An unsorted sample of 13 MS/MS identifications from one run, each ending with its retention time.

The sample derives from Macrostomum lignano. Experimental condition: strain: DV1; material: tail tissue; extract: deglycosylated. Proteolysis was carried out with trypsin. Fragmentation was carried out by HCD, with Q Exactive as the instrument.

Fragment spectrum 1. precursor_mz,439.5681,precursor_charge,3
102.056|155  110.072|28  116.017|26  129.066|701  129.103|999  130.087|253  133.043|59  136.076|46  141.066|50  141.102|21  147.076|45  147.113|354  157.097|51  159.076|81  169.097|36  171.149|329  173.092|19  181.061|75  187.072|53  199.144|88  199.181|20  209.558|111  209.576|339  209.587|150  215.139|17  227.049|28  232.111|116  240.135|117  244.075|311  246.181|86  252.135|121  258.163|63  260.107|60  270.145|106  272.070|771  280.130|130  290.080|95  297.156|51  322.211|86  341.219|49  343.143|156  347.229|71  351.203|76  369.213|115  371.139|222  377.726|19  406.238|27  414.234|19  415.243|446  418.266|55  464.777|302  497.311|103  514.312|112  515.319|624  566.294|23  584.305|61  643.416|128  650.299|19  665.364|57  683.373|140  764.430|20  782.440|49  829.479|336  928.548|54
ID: EC[Carbamidomethyl]VVGEKPATVK
Assignment confidence: high
Next best: none found
Assignments: [(129.103, "y1-H2O"), (272.070, "b2-H2O"), (515.319, "y5"), (415.243, "y8^2"), (147.113, "y1"), (829.479, "y8"), (171.149, "internal VV-CO"), (464.777, "y9^2"), (130.087, "y1-NH3"), (371.139, "b3-H2O"), (102.056, "a1"), (643.416, "y6"), (252.135, "internal PAT-H2O"), (232.111, "internal C[Carbamidomethyl]V-CO"), (369.213, "internal PATV"), (514.312, "y10^2"), (270.145, "internal PAT"), (497.311, "y5-H2O"), (290.080, "b2"), (199.144, "internal VV"), (322.211, "y6^2"), (246.181, "y2"), (159.076, "internal GE-CO"), (347.229, "y3"), (258.163, "y5^2"), (260.107, "internal C[Carbamidomethyl]V"), (133.043, "imm. C(cam)"), (418.266, "y4"), (928.548, "y9"), (187.072, "internal GE"), (157.097, "internal VG"), (169.097, "internal PA"), (406.238, "y8-H2O^2"), (141.102, "internal PA-CO"), (173.092, "internal AT"), (377.726, "y7-H2O^2"), (414.234, "internal VGEK")]
Eluted at 21.1 min

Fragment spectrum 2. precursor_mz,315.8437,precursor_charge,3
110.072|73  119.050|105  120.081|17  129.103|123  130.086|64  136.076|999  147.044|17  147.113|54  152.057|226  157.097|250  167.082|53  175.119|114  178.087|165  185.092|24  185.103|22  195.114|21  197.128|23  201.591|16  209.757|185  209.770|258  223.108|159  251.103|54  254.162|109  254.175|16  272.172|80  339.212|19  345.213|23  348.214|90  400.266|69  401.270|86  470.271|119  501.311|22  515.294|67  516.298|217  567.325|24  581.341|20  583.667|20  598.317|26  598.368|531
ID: YSPPRPTK
Assignment confidence: high
Next best: none found
Assignments: [(136.076, "imm. Y"), (598.368, "y5"), (157.097, "internal SP-CO"), (223.108, "a2"), (129.103, "y1-H2O"), (254.162, "internal PR"), (348.214, "y6^2"), (130.086, "y1-NH3"), (251.103, "b2"), (147.113, "y1"), (167.082, "internal SP-H2O"), (185.092, "internal SP"), (345.213, "y3"), (501.311, "y4"), (195.114, "internal PP"), (581.341, "y5-NH3"), (339.212, "y6-H2O^2")]
Eluted at 18.0 min

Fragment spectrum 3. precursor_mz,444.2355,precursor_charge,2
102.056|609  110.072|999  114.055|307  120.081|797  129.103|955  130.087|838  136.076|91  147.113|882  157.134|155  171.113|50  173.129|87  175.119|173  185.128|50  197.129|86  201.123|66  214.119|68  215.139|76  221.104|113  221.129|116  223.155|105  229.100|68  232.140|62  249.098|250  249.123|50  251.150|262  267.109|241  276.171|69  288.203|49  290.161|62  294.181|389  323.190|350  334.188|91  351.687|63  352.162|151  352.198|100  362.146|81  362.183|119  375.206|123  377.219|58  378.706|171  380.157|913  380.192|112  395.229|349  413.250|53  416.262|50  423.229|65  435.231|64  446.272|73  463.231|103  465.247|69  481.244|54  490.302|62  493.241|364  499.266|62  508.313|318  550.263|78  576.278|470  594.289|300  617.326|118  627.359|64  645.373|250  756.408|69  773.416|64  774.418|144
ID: [Acetyl]-AEHLTFK
Assignment confidence: high
Next best: none found
Assignments: [(110.072, "imm. H"), (129.103, "y1-H2O"), (380.157, "b3"), (147.113, "y1"), (130.087, "y1-NH3"), (120.081, "imm. F"), (102.056, "imm. E"), (576.278, "b5-H2O"), (294.181, "y2"), (493.241, "b4"), (323.190, "y5^2"), (395.229, "y3"), (508.313, "y4"), (114.055, "b1"), (594.289, "b5"), (251.150, "internal HL"), (645.373, "y5"), (249.098, "internal EH-H2O"), (267.109, "internal EH"), (378.706, "y6-H2O^2"), (352.162, "a3"), (774.418, "y6"), (362.183, "internal EHL-H2O"), (221.129, "internal TF-CO"), (380.192, "internal EHL"), (223.155, "internal HL-CO"), (352.198, "internal HLT"), (334.188, "internal HLT-H2O"), (197.129, "internal LT-H2O"), (362.146, "b3-H2O"), (215.139, "internal LT"), (756.408, "y6-H2O"), (276.171, "y2-H2O"), (465.247, "a4"), (435.231, "parent-H2O^2"), (627.359, "y5-H2O"), (490.302, "y4-H2O"), (499.266, "internal HLTF"), (377.219, "y3-H2O"), (481.244, "internal EHLT"), (249.123, "internal TF")]
Eluted at 33.1 min

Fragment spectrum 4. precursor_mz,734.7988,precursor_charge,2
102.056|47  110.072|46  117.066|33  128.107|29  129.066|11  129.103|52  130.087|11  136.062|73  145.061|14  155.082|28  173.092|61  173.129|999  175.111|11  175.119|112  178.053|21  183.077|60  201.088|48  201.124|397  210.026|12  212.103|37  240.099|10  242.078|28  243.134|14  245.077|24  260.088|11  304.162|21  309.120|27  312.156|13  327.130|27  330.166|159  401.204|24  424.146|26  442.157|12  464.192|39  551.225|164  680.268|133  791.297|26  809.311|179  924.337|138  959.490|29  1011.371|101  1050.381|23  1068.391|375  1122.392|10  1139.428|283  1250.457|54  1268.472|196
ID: SIEAGSDEESC[Carbamidomethyl]ER
Assignment confidence: high
Next best: none found
Assignments: [(173.129, "a2"), (201.124, "b2"), (1068.391, "y9"), (1139.428, "y10"), (1268.472, "y11"), (809.311, "y6"), (551.225, "y4"), (330.166, "b3"), (924.337, "y7"), (680.268, "y5"), (175.119, "y1"), (1011.371, "y8"), (173.092, "internal EA-CO"), (183.077, "internal EA-H2O"), (1250.457, "y11-H2O"), (201.088, "internal EA"), (102.056, "imm. E"), (464.192, "y3"), (117.066, "internal GS-CO"), (242.078, "internal GSD-H2O"), (791.297, "y6-H2O"), (245.077, "internal DE"), (401.204, "b4"), (1050.381, "y9-H2O"), (304.162, "y2"), (243.134, "internal IE"), (145.061, "internal GS"), (312.156, "b3-H2O"), (129.066, "internal AG"), (260.088, "internal GSD"), (1122.392, "y10-NH3")]
Eluted at 19.8 min

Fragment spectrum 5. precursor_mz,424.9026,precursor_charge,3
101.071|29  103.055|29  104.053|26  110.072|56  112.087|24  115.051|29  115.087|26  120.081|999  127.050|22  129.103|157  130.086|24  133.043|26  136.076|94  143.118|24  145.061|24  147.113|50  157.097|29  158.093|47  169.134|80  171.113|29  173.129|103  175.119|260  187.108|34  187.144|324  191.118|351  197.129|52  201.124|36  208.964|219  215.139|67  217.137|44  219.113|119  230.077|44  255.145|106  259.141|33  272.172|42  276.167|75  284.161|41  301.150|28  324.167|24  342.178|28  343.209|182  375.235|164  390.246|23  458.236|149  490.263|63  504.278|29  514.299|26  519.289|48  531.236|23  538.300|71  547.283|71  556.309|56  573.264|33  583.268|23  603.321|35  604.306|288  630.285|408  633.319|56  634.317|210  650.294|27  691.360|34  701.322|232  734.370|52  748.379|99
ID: GSKPVSLGGDVTR
Assignment confidence: high
Next best: none found
Assignments: [(604.306, "y6"), (175.119, "y1"), (375.235, "y3"), (255.145, "b3-H2O"), (276.167, "y2"), (547.283, "y5"), (538.300, "b6-H2O"), (490.263, "y4"), (556.309, "b6"), (158.093, "y1-NH3"), (230.077, "internal GGD"), (284.161, "internal PVS"), (259.141, "y2-NH3"), (145.061, "b2"), (112.087, "imm. R-NH3"), (127.050, "b2-H2O")]
Eluted at 23.6 min

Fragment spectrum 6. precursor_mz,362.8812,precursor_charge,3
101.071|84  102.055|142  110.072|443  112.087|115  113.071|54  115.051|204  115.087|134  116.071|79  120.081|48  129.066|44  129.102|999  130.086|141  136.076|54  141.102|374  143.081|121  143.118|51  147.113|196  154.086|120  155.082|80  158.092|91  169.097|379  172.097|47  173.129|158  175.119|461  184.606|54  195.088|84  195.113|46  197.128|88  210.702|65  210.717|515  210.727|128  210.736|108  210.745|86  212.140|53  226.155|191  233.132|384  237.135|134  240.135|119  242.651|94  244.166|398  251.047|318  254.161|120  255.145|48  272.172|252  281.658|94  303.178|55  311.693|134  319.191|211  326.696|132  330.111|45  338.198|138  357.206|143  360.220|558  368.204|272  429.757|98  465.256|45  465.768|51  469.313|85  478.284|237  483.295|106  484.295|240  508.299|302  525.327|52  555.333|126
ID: GGPRPPPRPR
Assignment confidence: high
Next best: none found
Assignments: [(360.220, "y6^2"), (175.119, "y1"), (233.132, "b5^2"), (508.299, "y4-NH3"), (368.204, "b4"), (272.172, "y2"), (478.284, "y8-NH3^2"), (115.051, "b2"), (357.206, "parent-NH3^3"), (311.693, "y5^2"), (254.161, "y2-H2O"), (112.087, "imm. R-NH3"), (429.757, "y7-NH3^2"), (281.658, "b6^2"), (158.092, "y1-NH3"), (303.178, "y5-NH3^2"), (184.606, "b4^2"), (525.327, "y4"), (255.145, "y2-NH3"), (465.256, "b5")]
Eluted at 15.7 min

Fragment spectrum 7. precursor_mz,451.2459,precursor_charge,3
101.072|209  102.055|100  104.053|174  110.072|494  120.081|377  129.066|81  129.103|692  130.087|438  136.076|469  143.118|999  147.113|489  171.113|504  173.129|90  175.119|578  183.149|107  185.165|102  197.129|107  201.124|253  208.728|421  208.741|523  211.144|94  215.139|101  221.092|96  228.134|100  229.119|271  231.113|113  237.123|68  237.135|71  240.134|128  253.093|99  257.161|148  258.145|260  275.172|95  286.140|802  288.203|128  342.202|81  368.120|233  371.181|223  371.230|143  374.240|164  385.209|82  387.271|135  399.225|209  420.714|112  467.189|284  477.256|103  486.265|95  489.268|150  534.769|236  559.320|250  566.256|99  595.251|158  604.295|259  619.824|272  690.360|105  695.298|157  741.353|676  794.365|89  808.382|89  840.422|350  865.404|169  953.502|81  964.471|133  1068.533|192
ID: IGIDLVHDDVQK
Assignment confidence: high
Next best: none found
Assignments: [(143.118, "a2"), (286.140, "internal GID"), (129.103, "y1-H2O"), (741.353, "y6"), (171.113, "b2"), (110.072, "imm. H"), (147.113, "y1"), (130.087, "y1-NH3"), (840.422, "y7"), (467.189, "internal VHDD"), (619.824, "y11^2"), (229.119, "internal ID"), (258.145, "y2-NH3"), (604.295, "y5"), (201.124, "internal ID-CO"), (534.769, "y9^2"), (368.120, "internal HDD"), (371.181, "y6^2"), (399.225, "b4"), (101.072, "imm. Q"), (1068.533, "y9"), (374.240, "y3"), (489.268, "y4"), (257.161, "y2-H2O"), (371.230, "a4"), (420.714, "y7^2"), (477.256, "y8^2"), (228.134, "internal VQ"), (253.093, "internal HD"), (275.172, "y2"), (342.202, "internal IDL"), (953.502, "y8"), (237.135, "internal VH")]
Eluted at 36.6 min

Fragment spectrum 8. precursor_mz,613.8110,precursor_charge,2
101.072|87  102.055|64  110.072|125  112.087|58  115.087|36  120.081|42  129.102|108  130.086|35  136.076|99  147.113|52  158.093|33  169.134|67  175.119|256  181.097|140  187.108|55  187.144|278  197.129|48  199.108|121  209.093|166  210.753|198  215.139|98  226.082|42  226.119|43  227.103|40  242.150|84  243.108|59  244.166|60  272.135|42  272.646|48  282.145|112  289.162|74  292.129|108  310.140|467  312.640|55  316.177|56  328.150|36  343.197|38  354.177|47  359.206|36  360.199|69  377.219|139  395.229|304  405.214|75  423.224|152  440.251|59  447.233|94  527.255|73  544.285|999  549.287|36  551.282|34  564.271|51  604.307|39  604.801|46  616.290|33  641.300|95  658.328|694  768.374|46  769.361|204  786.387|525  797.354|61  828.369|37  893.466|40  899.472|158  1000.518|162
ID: EPTLQNPSANR
Assignment confidence: high
Next best: none found
Assignments: [(544.285, "y5"), (658.328, "y6"), (786.387, "y7"), (310.140, "b3-H2O"), (187.144, "internal TL-CO"), (175.119, "y1"), (769.361, "y7-NH3"), (209.093, "b2-H2O"), (1000.518, "y9"), (899.472, "y8"), (423.224, "b4-H2O"), (199.108, "a2"), (215.139, "internal TL"), (641.300, "y6-NH3"), (447.233, "y4"), (101.072, "imm. Q"), (242.150, "internal LQ"), (289.162, "y2"), (527.255, "y5-NH3"), (360.199, "y3"), (102.055, "a1"), (440.251, "internal PTLQ"), (243.108, "internal QN"), (112.087, "imm. R-NH3"), (197.129, "internal TL-H2O"), (272.646, "y5^2"), (768.374, "y7-H2O"), (604.801, "parent-H2O^2"), (272.135, "y2-NH3"), (227.103, "b2"), (343.197, "internal TLQ"), (328.150, "b3"), (549.287, "y10^2"), (551.282, "b5-H2O"), (158.093, "y1-NH3")]
Eluted at 23.9 min

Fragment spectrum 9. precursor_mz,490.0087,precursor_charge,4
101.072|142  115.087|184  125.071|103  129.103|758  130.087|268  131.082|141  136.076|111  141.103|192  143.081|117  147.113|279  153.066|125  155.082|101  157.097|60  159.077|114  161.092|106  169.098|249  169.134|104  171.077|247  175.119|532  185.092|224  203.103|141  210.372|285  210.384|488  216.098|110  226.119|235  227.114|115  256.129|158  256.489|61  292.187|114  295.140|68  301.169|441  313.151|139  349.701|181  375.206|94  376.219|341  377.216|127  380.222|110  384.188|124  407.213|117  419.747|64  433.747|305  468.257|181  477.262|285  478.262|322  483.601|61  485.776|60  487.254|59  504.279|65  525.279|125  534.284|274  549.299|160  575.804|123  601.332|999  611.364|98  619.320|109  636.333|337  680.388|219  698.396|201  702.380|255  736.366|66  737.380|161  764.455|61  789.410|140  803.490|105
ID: SRKPAASPASNTSTPQSAAK
Assignment confidence: high
Next best: none found
Assignments: [(601.332, "y6"), (129.103, "y1-H2O"), (301.169, "y6^2"), (376.219, "y4"), (433.747, "b9^2"), (477.262, "b10^2"), (147.113, "y1"), (534.284, "b11^2"), (130.087, "y1-NH3"), (702.380, "y7"), (169.098, "internal PA"), (226.119, "internal PQ"), (185.092, "internal SP"), (680.388, "b7-H2O"), (698.396, "b7"), (141.103, "internal PA-CO"), (115.087, "internal AA-CO"), (349.701, "b7^2"), (468.257, "b10-H2O^2"), (256.129, "internal ASP"), (101.072, "imm. Q"), (131.082, "internal AS-CO"), (789.410, "y8"), (313.151, "internal PQS"), (525.279, "b11-H2O^2"), (384.188, "internal PQSA"), (575.804, "b12-H2O^2"), (143.081, "internal AA"), (227.114, "b2-NH3"), (159.077, "internal AS"), (216.098, "internal NT"), (619.320, "b13-H2O^2"), (611.364, "b6"), (295.140, "internal PQS-H2O"), (504.279, "y5"), (157.097, "internal SP-CO"), (487.254, "y5-NH3")]
Probable second peptide in the scan: KKPATTTAQSTTTSATTTR, charge 4, m/z 489.01; its peaks: y1 175.119, y3 377.216, y4 478.262, y5 549.299, y6 636.333, y7 737.380
Eluted at 14.6 min

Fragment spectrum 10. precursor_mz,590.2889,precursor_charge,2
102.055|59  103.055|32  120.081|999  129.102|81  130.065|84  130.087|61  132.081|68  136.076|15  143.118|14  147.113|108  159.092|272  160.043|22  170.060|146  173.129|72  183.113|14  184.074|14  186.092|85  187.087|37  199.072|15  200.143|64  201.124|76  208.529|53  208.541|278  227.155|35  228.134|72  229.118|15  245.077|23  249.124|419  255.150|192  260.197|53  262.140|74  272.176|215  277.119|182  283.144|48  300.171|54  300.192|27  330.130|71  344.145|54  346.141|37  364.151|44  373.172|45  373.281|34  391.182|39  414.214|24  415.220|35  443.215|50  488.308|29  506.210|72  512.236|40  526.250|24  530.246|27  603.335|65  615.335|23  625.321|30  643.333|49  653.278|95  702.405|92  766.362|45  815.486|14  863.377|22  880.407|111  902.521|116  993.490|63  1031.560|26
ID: WLNLFDEDK
Assignment confidence: high
Next best: none found
Assignments: [(120.081, "imm. F"), (159.092, "imm. W"), (272.176, "a2"), (880.407, "y7"), (147.113, "y1"), (653.278, "y5"), (129.102, "y1-H2O"), (262.140, "y2"), (228.134, "internal LN"), (506.210, "y4"), (993.490, "y8"), (130.087, "y1-NH3"), (102.055, "imm. E"), (300.171, "b2"), (373.172, "y3-H2O"), (766.362, "y6"), (391.182, "y3"), (414.214, "b3"), (245.077, "internal DE"), (863.377, "y7-NH3")]
Probable second peptide in the scan: FESLVDDLIK, charge 2, m/z 589.82; its peaks: y2 260.197, b2 277.119, b3 364.151, y3 373.281, y4 488.308, y5 603.335, y6 702.405, y7 815.486, y8 902.521, y9 1031.560
Eluted at 53.2 min

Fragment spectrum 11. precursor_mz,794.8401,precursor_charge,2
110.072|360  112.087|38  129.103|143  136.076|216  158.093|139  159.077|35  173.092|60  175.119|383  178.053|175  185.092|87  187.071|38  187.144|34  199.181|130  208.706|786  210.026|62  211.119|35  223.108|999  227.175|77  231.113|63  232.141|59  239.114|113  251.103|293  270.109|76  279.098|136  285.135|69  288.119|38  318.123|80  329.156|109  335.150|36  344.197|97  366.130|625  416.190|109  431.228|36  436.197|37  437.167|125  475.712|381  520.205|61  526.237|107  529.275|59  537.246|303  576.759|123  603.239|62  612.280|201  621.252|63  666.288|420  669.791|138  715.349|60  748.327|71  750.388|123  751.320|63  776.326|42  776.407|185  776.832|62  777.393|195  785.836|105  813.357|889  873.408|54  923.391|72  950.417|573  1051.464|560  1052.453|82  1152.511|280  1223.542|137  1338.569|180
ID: SYDATTHFETTC[Carbamidomethyl]R
Assignment confidence: high
Next best: none found
Assignments: [(223.108, "a2"), (813.357, "y6"), (366.130, "b3"), (950.417, "y7"), (1051.464, "y8"), (666.288, "y5"), (175.119, "y1"), (475.712, "y7^2"), (110.072, "imm. H"), (537.246, "y4"), (251.103, "b2"), (1152.511, "y9"), (136.076, "imm. Y"), (612.280, "y10^2"), (1338.569, "y11"), (158.093, "y1-NH3"), (669.791, "y11^2"), (1223.542, "y10"), (279.098, "internal YD"), (437.167, "b4"), (576.759, "y9^2"), (239.114, "internal TH"), (526.237, "y8^2"), (785.836, "parent-H2O^2"), (318.123, "y2-NH3"), (270.109, "internal DAT-H2O"), (923.391, "b8"), (748.327, "a7"), (285.135, "internal HF"), (621.252, "b6-H2O"), (751.320, "y12^2"), (520.205, "b5-H2O"), (173.092, "internal AT"), (776.326, "b7"), (187.071, "internal DA"), (112.087, "imm. R-NH3"), (288.119, "internal DAT"), (436.197, "y3"), (335.150, "y2"), (211.119, "internal TH-CO"), (159.077, "internal DA-CO")]
Eluted at 26.3 min

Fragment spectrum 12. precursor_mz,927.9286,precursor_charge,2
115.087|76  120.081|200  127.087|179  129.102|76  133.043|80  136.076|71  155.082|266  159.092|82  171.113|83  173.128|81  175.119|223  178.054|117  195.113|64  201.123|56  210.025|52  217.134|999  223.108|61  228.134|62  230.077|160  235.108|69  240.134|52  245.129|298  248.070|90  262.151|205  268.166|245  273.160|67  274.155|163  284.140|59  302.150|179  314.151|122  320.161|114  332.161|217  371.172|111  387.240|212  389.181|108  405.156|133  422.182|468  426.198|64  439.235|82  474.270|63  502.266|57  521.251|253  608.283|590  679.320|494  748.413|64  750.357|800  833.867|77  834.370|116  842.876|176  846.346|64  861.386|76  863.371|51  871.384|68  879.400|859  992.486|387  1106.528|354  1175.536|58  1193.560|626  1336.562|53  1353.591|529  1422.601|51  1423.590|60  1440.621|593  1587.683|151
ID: LGPFSC[Carbamidomethyl]SNLEAASVC[Carbamidomethyl]SR
Assignment confidence: high
Next best: none found
Assignments: [(217.134, "internal PF-CO"), (879.400, "y8"), (750.357, "y7"), (1193.560, "y11"), (1440.621, "y13"), (608.283, "y5"), (1353.591, "y12"), (679.320, "y6"), (422.182, "y3"), (992.486, "y9"), (1106.528, "y10"), (245.129, "internal PF"), (155.082, "internal GP"), (521.251, "y4"), (268.166, "b3"), (175.119, "y1"), (332.161, "internal PFS"), (262.151, "y2"), (120.081, "imm. F"), (127.087, "internal GP-CO"), (302.150, "internal GPF"), (842.876, "y15^2"), (1587.683, "y14"), (405.156, "y3-NH3"), (314.151, "internal PFS-H2O"), (834.370, "y15-NH3^2"), (389.181, "internal GPFS"), (248.070, "internal SC[Carbamidomethyl]"), (171.113, "b2"), (133.043, "imm. C(cam)"), (833.867, "y15-H2O^2"), (861.386, "y8-H2O"), (235.108, "internal FS"), (871.384, "y16^2"), (846.346, "b8-NH3"), (474.270, "a5"), (228.134, "internal NL"), (1423.590, "y13-NH3"), (502.266, "b5"), (1336.562, "y12-NH3"), (1422.601, "y13-H2O"), (863.371, "b8")]
Eluted at 43.1 min

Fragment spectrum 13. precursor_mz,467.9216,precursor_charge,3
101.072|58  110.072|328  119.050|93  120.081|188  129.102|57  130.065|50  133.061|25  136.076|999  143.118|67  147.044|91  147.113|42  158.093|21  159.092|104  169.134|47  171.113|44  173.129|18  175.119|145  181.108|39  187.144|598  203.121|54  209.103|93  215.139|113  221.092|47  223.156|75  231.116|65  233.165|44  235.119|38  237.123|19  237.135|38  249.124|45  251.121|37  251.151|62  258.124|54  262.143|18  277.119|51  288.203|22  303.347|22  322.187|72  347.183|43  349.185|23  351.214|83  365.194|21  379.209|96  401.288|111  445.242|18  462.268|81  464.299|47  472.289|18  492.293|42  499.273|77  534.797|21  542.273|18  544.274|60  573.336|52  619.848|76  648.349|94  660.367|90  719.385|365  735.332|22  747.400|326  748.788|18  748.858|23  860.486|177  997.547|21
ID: YGLAHLSSGDLLR
Assignment confidence: high
Next best: none found
Assignments: [(136.076, "imm. Y"), (110.072, "imm. H"), (747.400, "y7"), (860.486, "y8"), (175.119, "y1"), (401.288, "y3"), (379.209, "internal GLAH"), (209.103, "internal AH"), (660.367, "y6"), (499.273, "y9^2"), (619.848, "y12^2"), (223.156, "internal HL-CO"), (322.187, "internal LAH"), (143.118, "internal GL-CO"), (251.151, "internal HL"), (573.336, "y5"), (221.092, "b2"), (171.113, "internal GL"), (181.108, "internal AH-CO"), (288.203, "y2"), (365.194, "y7-H2O^2"), (158.093, "y1-NH3"), (534.797, "y10^2"), (997.547, "y9"), (542.273, "b5")]
Eluted at 40.9 min